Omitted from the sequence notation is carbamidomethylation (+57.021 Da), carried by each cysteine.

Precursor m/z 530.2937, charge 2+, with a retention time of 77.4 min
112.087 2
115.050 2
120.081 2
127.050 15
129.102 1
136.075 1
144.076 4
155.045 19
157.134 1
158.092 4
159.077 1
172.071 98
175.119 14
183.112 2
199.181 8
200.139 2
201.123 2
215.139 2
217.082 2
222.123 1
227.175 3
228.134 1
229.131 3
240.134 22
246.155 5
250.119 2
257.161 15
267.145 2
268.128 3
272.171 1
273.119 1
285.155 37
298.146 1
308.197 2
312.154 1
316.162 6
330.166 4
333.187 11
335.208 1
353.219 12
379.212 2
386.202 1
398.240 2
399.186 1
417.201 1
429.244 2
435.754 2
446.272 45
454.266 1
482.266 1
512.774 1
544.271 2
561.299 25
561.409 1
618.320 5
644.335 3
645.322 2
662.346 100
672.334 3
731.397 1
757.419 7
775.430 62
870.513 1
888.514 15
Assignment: GNLLTDLSAR - firm, 99%
Theoretical neutral mass: 1058.5720 Da
Explained intensity: 86%
Backbone bonds with an ion: 8 of 9
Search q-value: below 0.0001
Organism: Cupriavidus metallidurans
Order not shown by the fragments: G1-N2
Ion assignments: y6 = 662.346; b2 = 172.071; y7 = 775.430; y4 = 446.272; b3 = 285.155; y5 = 561.299; b2-NH3 = 155.045; a3 = 257.161; y8 = 888.514; y1 = 175.119; y3 = 333.187; LL-CO internal = 199.181; y7-H2O = 757.419; y3-NH3 = 316.162; y2 = 246.155; y1-NH3 = 158.092; a2 = 144.076; LTD internal = 330.166; LL internal = 227.175; y2-NH3 = 229.131; y6-H2O = 644.335; b3-NH3 = 268.128; NL-CO internal = 200.139; y7-H2O(2+) = 379.212; y6-NH3 = 645.322; LT internal = 215.139; y4-NH3 = 429.244; y5-NH3 = 544.271; b3-H2O = 267.145; LS-H2O internal = 183.112; y8-H2O(2+) = 435.754; LS internal = 201.123; Imm-R-NH3 = 112.087; TD internal = 217.082; b4 = 398.240; SA internal = 159.077; LTD-H2O internal = 312.154; NL internal = 228.134

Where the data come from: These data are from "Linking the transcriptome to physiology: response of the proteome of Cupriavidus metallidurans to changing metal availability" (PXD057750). In terms of species, the sample is from Cupriavidus metallidurans CH34. Sample details: medium: Tris-buffered mineral salt medium with sodium gluconate. The enzyme used for digestion was trypsin. Recorded with HCD fragmentation (instrument: Orbitrap Exploris 480).